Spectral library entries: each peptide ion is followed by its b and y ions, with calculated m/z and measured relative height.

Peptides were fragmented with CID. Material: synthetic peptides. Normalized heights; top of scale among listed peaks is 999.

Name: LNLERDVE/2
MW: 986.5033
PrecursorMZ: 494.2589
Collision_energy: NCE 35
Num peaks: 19
148.060 200 y1
228.134 579 b2
247.129 120 y2
259.632 10 y4^2
313.685 40 b5^2
341.218 180 b3
362.156 50 y3
371.198 90 b6^2
380.695 140 y6^2
420.732 250 b7^2
437.717 90 y7^2
470.261 170 b4
518.257 200 y4
626.362 60 b5
647.299 410 y5
741.389 160 b6
760.384 999 y6
840.457 769 b7
874.427 130 y7

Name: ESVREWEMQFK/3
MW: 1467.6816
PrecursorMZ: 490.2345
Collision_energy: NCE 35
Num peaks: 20
147.113 21 y1
277.144 126 y4^2
294.181 147 y2
301.151 21 b5^2
316.150 53 b3
341.665 105 y5^2
394.190 11 b6^2
422.240 137 y3
434.705 74 y6^2
458.712 42 b7^2
472.251 368 b4
499.226 21 y7^2
553.280 999 y4
577.277 116 y8^2
601.294 32 b5
626.811 53 y9^2
661.795 11 b10^2
670.327 21 y10^2
682.323 894 y5
868.402 32 y6

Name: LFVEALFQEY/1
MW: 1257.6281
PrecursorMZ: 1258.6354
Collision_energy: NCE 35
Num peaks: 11
489.271 10 b4
560.308 100 b5
586.251 30 y4
673.392 260 b6
699.335 50 y5
770.372 50 y6
820.460 380 b7
899.415 50 y7
948.519 450 b8
998.483 40 y8
1077.562 999 b9

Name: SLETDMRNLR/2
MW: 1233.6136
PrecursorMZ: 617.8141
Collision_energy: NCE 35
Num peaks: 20
175.119 20 y1
201.123 30 b2
288.203 50 y2
330.166 40 b3
345.197 999 y5^2
402.246 90 y3
431.214 20 b4
453.235 310 y7^2
474.216 10 b8^2
517.756 90 y8^2
530.758 20 b9^2
546.241 40 b5
558.347 30 y4
574.298 60 y9^2
689.388 130 y5
804.414 30 y6
833.382 50 b7
947.425 50 b8
1034.505 10 y8
1060.509 150 b9

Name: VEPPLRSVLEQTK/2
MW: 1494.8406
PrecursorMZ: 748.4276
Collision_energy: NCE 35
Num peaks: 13
376.219 10 y3
505.262 10 y4
585.846 10 y10^2
618.346 20 y5
634.372 999 y11^2
698.893 20 y12^2
717.414 40 y6
991.594 20 b9
1120.636 30 b10
1170.684 10 y10
1248.695 30 b11
1267.737 30 y11
1349.742 10 b12

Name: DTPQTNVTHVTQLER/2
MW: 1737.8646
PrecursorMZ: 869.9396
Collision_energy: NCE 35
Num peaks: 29
304.162 20 y2
417.246 40 y3
441.743 20 y7^2
442.193 10 b4
541.801 10 y9^2
545.304 50 y4
646.352 260 y5
649.347 50 y11^2
713.376 20 y12^2
718.362 20 b13^2
745.420 170 y6
756.352 40 b7
761.902 999 y13^2
782.884 10 b14^2
812.426 679 y14^2
857.400 10 b8
882.479 230 y7
983.527 470 y8
994.459 50 b9
1082.595 130 y9
1093.527 110 b10
1194.575 20 b11
1196.638 150 y10
1297.686 130 y11
1322.634 20 b12
1425.745 20 y12
1435.718 20 b13
1522.797 10 y13
1564.760 40 b14